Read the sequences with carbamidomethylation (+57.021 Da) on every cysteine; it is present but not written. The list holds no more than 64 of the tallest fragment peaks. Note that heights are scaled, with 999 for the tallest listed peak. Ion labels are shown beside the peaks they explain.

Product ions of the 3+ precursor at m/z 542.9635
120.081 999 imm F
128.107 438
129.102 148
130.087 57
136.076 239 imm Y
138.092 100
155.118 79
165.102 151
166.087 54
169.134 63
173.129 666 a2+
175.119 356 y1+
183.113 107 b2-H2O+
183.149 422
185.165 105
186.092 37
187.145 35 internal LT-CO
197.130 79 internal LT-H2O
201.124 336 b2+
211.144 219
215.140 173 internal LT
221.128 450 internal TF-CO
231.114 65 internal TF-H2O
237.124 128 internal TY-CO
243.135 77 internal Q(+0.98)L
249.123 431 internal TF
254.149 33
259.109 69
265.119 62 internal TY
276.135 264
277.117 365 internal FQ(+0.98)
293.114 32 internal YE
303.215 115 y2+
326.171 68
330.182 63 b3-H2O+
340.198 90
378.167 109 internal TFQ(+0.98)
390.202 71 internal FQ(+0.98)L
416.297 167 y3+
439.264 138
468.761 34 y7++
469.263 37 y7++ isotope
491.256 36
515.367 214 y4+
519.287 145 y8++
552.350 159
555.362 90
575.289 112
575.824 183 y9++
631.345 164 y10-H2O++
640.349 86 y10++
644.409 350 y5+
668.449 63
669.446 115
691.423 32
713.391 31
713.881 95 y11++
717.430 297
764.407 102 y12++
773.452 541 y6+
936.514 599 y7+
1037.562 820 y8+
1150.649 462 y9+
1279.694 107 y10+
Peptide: VTFQ(+0.98)LTYEEVLKR (confidence 0.99)
PTMs: deamidation on Q4
Formula: C75H119N17O23
Precursor error: +1.3 ppm
Share of listed intensity explained: 72%
Cleavages seen: 12 of 12
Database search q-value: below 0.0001
Taxon: Homo sapiens
Observed mass: 1625.869 Da
Stretches of unproven order: none

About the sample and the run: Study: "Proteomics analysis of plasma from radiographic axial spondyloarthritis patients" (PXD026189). The sample derives from Homo sapiens. The sample: material: depleted plasma; treatment: adalimumab; clinical group: axial spondyloarthritis, non-responder. The enzyme used for digestion was trypsin. MS used: Q Exactive HF.